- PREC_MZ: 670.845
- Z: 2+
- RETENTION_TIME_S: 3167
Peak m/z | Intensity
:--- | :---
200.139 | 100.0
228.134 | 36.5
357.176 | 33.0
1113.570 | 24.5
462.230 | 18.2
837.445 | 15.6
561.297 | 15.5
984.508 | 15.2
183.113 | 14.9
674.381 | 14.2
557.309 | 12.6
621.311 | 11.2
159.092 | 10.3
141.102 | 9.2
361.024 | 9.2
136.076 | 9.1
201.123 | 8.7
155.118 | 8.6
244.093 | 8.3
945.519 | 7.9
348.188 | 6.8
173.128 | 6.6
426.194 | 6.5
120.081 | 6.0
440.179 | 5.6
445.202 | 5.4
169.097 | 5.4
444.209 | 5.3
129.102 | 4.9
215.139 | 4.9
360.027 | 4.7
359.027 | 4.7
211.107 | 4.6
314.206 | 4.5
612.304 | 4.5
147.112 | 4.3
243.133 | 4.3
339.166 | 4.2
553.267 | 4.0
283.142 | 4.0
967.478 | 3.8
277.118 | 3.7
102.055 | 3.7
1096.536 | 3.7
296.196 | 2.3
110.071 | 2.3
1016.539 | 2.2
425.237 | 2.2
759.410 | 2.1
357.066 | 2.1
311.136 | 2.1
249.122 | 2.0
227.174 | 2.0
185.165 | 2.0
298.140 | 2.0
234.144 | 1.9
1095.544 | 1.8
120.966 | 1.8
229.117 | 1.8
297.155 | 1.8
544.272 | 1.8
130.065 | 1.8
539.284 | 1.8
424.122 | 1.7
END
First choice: NIEFYLVNNSK
Certainty: 99%
Runners-up: n/a
Mods: none | Molecular formula: C61H93N15O19 | Matched intensity: 63% | Bonds covered: 9 of 10 | From protein: Protein PAM1 (PAM1, P37304) | Residues: 28-38 | Protein's organism: Saccharomyces cerevisiae
Labelled peaks:
200.139	a2
228.134	b2
357.176	b3
462.230	y4
837.445	y7
561.297	y5
984.508	y8
674.381	y6
136.076	imm Y
348.188	y3
120.081	imm F
440.179	internal-EFY
445.202	y4-17
129.102	y1-18
215.139	internal-IE-28
211.107	b2-17
147.112	y1
243.133	internal-IE
339.166	b3-18
553.267	internal-IEFY
283.142	internal-FY-28
967.478	y8-17
277.118	internal-EF
102.055	imm E
1096.536	y9-17
311.136	internal-FY
249.122	internal-EF-28
234.144	y2
1095.544	y9-18
544.272	y5-17

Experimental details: The sample was taken from Saccharomyces cerevisiae. The study tests whether N-terminal acetyltransferases NatA, NatB and NatC bind translating ribosomes that make specific sets of proteins, especially mitochondrial precursors for NatC. Protein A-tagged catalytic subunits (Ard1p, Nat3p, Mak3p) were immunoprecipitated by selective translating ribosome affinity purification, with an untagged strain as control. Co-purified proteins were identified by label-free LC-MS/MS in two independent experiments. The sample: strain: BY4741; material: cells; genotype: NAT3-protein A tagged; treatment: bait Nat3p (NatB); extract: IgG affinity purification of translating ribosomes (sel-TRAP). The enzyme used for digestion was trypsin. Instrument = Q Exactive; fragmentation = HCD.